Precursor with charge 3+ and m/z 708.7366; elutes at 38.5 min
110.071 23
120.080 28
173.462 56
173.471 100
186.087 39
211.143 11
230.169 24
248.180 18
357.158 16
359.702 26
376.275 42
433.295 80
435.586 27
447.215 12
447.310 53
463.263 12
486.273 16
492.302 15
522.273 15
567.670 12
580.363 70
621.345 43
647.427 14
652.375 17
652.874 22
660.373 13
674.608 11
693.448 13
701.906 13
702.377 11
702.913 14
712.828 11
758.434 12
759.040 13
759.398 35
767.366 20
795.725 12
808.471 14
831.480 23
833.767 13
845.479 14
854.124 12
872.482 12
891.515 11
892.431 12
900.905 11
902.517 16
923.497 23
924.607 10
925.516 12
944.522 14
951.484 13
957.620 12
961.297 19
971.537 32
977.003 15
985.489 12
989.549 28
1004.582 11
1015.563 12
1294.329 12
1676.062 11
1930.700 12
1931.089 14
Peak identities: 120.080: Imm-F; 230.169: whole tag; 376.275: y1; 433.295: y2; 522.273: b2; 580.363: y3; 621.345: b3; 693.448: y4; 808.471: y5; 831.480: b5; 902.517: b6; 923.497: y6; 971.537: b7-18; 989.549: b7
Likeliest peptide: [TMT6plex]-YEVPLASLVDDLFGK[TMT6plex]
Estimated confidence: 99%
Calculated monoisotopic mass: 2123.1920 Da
Precursor error: -1.9 ppm
Bond coverage: 11 of 14
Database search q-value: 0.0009
Source protein: GTPase-like protein (CTHT_0046920, G0S9R9)
Organism: Chaetomium thermophilum
Observed mass: 2123.188 Da
Stretches of unproven order: Y1-E2, P4-L5, L8-V9

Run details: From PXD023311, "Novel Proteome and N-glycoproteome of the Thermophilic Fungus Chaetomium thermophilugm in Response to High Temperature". The sample is from Thermochaetoides thermophila. Proteolysis: trypsin. Fragmentation: HCD; instrument: Q Exactive Plus.